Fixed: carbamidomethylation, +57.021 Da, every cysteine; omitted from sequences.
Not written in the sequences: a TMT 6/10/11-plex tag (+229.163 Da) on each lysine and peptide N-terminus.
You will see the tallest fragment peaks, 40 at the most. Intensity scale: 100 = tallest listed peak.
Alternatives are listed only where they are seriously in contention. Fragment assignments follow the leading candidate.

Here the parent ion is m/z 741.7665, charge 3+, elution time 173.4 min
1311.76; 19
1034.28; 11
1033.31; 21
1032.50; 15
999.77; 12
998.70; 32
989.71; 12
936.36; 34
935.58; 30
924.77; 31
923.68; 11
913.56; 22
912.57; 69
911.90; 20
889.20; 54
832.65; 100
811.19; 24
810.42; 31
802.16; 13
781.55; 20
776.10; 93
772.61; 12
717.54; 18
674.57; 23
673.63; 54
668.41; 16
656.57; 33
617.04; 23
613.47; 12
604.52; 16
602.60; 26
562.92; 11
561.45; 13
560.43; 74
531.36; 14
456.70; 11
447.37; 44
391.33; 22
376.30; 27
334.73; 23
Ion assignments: 376.30: y1, 447.37: y2, 560.43: y3, 673.63: y4, 772.61: y5, 998.70: y7, 1311.76: y10, 656.57: y10²⁺, 531.36: b3, 668.41: b4, 334.73: b4²⁺, 781.55: b5, 391.33: b5²⁺, 912.57: b6, 456.70: b6²⁺, 562.92: b8²⁺, 613.47: b9²⁺, 776.10: b12²⁺, 832.65: b13²⁺, 889.20: b14²⁺, 924.77: b15²⁺, 604.52: b9-H2O²⁺, 717.54: b11-H2O²⁺, 561.45: y3 isotope, 674.57: y4 isotope, 913.56: b6 isotope, 999.77: y7 isotope
Rank 1: TTVHIMPDTPEVILAK
Conf.: 0.99
Chemical formula: C95[13C]8H173N21[15N]2O28S
Matched intensity: 76%
Bonds covered: 11 of 15
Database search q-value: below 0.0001
Source protein: Nebulin (Neb, A0A571BF58)
Location: 2727-2742
Precursor neutral mass: 2222.278 Da
Order not fixed by the main ion series: T1-V3, P7-D8, P10-E11

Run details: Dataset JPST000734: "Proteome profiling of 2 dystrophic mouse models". The sample under study is from Mus musculus. Sample details: strain: C57BL/6 background; material: tibialis anterior muscle; health: mixed: healthy and Duchenne muscular dystrophy models; time: 16 weeks of age; multiplexed genotypes: wild type, mdx, mdx52 (3 mice each). enzyme=trypsin. Which instrument and fragmentation? Q Exactive and CID. Fragment tolerance: 0.5 m/z.